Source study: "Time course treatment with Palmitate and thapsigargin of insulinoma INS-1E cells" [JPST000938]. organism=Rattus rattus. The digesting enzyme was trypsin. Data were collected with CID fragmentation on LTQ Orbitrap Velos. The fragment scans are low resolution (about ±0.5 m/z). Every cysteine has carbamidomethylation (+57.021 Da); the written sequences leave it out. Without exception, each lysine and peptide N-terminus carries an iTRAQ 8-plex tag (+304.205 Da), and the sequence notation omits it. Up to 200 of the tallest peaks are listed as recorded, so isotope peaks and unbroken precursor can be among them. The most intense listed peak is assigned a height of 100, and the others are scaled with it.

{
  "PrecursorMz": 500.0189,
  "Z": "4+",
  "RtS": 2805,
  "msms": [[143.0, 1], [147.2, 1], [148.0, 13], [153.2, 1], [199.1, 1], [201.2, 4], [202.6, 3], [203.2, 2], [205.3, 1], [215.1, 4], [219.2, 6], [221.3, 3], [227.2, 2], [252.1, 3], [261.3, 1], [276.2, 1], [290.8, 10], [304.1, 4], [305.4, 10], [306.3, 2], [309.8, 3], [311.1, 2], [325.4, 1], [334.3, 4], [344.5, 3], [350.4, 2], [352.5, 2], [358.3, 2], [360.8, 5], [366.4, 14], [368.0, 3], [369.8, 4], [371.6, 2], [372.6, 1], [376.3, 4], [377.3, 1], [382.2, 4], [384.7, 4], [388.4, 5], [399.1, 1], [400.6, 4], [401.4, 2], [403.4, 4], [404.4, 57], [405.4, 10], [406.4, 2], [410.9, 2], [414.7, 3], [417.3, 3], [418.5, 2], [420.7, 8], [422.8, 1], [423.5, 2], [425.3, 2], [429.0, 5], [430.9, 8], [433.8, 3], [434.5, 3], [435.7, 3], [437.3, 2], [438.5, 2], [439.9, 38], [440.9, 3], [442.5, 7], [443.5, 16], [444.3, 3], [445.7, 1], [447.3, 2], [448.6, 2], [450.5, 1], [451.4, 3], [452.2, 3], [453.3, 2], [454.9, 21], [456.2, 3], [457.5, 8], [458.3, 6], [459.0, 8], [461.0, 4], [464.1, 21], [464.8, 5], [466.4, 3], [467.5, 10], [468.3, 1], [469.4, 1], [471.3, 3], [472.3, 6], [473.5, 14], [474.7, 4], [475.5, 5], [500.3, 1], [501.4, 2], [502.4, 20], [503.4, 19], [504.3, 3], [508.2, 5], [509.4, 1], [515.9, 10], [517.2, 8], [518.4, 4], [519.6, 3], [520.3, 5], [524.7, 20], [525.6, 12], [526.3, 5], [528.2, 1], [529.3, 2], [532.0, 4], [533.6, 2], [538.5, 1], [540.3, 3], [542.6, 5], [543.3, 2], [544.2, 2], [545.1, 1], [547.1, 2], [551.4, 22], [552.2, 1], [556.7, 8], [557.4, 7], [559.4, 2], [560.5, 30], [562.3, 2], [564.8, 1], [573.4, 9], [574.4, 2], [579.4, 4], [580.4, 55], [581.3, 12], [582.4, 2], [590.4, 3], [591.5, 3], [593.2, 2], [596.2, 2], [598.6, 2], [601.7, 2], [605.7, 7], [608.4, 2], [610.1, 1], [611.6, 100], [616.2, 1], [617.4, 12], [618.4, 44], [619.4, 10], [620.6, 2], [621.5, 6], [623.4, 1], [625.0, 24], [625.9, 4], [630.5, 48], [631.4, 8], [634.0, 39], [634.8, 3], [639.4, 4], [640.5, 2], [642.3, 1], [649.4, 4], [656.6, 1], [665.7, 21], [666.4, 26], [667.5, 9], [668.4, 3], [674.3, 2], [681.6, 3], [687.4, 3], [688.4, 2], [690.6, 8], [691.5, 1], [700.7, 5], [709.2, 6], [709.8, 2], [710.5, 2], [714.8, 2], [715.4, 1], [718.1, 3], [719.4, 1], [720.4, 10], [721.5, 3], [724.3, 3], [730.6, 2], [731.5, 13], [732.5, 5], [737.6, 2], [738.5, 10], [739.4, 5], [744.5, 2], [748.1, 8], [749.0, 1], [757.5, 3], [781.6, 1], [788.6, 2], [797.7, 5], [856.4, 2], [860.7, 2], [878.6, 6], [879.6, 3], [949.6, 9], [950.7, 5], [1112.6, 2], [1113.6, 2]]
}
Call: VVDLM[+15.9949]AYM[+15.9949]ASKE
Confidence in the match: 99%
PTMs: oxidation on M5 and oxidation on M8
Precursor mass error: -0.3 ppm
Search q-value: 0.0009
Neutral mass: 1996.046 Da
Ion assignments: 148.0 -> y1+, 580.4 -> y2+, 290.8 -> y2++, 667.5 -> y3+, 738.5 -> y4+, 443.5 -> y5++, 524.7 -> y6++, 560.5 -> y7++, 634.0 -> y8++, 690.6 -> y9++, 748.1 -> y10++, 404.4 -> b1+, 618.4 -> b3+, 731.5 -> b4+, 366.4 -> b4++, 439.9 -> b5++, 949.6 -> b6+, 1112.6 -> b7+, 630.5 -> b8++, 665.7 -> b9++, 649.4 -> y3-H2O+, 720.4 -> y4-H2O+, 515.9 -> y6-H2O++, 551.4 -> y7-H2O++, 625.0 -> y8-H2O++, 376.3 -> a1+, 590.4 -> a3+, 405.4 -> b1+ isotope, 581.3 -> y2+ isotope, 619.4 -> b3+ isotope, 668.4 -> y3+ isotope, 732.5 -> b4+ isotope, 739.4 -> y4+ isotope, 950.7 -> b6+ isotope